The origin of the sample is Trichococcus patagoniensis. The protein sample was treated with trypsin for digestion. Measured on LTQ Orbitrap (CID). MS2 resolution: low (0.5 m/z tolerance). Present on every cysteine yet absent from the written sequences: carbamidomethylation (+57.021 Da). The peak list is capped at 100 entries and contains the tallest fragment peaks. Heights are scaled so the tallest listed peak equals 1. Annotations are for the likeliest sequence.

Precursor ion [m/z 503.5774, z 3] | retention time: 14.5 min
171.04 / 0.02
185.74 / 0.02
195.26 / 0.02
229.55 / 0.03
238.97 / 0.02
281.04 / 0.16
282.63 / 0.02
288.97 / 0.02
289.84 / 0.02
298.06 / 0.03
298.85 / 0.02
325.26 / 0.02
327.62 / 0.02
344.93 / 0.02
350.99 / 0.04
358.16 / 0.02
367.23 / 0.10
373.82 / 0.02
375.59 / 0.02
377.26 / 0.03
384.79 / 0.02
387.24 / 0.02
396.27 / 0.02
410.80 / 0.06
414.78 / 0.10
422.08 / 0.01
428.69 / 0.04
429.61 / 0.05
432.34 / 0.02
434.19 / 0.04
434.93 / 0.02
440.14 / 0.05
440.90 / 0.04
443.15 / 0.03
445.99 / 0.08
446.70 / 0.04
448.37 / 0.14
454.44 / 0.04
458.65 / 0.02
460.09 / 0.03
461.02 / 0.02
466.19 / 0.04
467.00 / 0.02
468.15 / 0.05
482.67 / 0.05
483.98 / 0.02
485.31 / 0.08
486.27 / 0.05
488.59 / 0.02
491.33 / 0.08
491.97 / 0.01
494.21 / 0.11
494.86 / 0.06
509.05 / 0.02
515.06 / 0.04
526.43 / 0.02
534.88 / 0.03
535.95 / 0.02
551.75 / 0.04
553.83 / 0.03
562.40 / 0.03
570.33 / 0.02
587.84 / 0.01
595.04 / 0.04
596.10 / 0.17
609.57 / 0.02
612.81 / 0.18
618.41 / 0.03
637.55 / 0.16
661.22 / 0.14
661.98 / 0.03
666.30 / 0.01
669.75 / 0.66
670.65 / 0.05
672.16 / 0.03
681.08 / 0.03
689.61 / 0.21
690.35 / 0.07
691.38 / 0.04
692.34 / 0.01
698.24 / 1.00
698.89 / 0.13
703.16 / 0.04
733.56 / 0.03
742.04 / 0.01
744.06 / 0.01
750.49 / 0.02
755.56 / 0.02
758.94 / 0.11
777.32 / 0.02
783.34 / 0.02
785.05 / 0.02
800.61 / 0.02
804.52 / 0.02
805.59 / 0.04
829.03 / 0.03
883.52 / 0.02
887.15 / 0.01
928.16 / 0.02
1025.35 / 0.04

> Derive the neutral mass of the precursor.
Subtract 1.00728 from the m/z and multiply the result by 3: 1507.710 Da.

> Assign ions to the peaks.
* 350.99 = y3
* 448.37 = b8-H2O^2
* 509.05 = y5
* 596.10 = y6
* 612.81 = y11^2
* 661.22 = y12-NH3^2 or y12-H2O^2
* 669.75 = y12^2
* 689.61 = y13-H2O^2 or y13-NH3^2
* 698.24 = y13^2

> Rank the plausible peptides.
IGNTNHLYSSAM[+15.9949]GK
Confidence: firm, 99%

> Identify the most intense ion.
The signal at m/z 698.24 is annotated y13^2: the last 13 residues (GNTNHLYSSAMGK), charge 2+.

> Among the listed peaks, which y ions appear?
y3, y5, y6, y11, y12 and y13.

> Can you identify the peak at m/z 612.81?
m/z 612.81 represents y11^2, namely the last 11 residues (TNHLYSSAMGK), charge 2+.

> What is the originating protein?
IclR family transcriptional regulator (C8U37_10587, A0A2T5IN09), residues 134 to 147.